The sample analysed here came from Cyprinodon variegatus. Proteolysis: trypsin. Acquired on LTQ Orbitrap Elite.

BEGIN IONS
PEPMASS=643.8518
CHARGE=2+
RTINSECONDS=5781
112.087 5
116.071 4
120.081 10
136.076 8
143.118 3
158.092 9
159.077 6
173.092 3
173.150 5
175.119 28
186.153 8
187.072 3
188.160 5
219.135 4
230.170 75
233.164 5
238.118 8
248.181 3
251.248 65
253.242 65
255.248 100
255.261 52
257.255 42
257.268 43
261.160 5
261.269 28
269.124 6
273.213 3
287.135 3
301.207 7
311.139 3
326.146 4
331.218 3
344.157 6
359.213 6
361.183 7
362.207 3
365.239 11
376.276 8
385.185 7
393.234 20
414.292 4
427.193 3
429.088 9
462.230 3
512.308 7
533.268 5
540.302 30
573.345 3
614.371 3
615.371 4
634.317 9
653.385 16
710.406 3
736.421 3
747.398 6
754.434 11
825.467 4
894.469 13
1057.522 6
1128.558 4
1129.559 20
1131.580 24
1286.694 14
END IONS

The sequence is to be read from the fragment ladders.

Neutral mass 1285.689 Da (precursor m/z 643.8518, 2+).

In the y series, reading runs from the C-terminus and begins at water plus a proton (19.018):
y1 175.119: +156.101 = R
y? 361.183: +186.064 = a mass that would fit W, or A + D, or E + G
y? 462.230: +101.047 = T
y? 533.268: +71.038 = A
y? 634.317: +101.049 = T
y? 747.398: +113.081 = L/I
y? 894.469: +147.071 = F
MH+ exceeds the last y ion by 392.23, corresponding to Y with the terminal +229.16

Stepping through the b ions from the N-terminus, beginning from a proton (1.007):
b1 393.234: +392.227 = Y with the terminal +229.16
b2 540.302: +147.068 = F
b3 653.385: +113.083 = L/I
b4 754.434: +101.049 = T
b5 825.467: +71.033 = A

The steps fix (tmt)-YFLTAT(186.064 Da)R, where a mass stands for residues that they leave open. L = Leu or Ile.

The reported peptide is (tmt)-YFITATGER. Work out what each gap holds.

Gap 186.064 -> GE (186.064)
Its calculated mass is 1285.687 Da, and the precursor gives 1285.689.

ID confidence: 0.99
Fragment assignments:
R-NH3 immonium: 112.087
F immonium: 120.081
Y immonium: 136.076
y1-NH3: 158.092
y1: 175.119
tag ion: 230.170
y2-NH3: 287.135
y3-NH3: 344.157
y3: 361.183
int FIT: 362.207
a1: 365.239
b1: 393.234
y4: 462.230
a2: 512.308
y5: 533.268
b2: 540.302
y6: 634.317
b3: 653.385
b4-H2O: 736.421
y7: 747.398
b4: 754.434
b5: 825.467
y8: 894.469
parent: 1286.694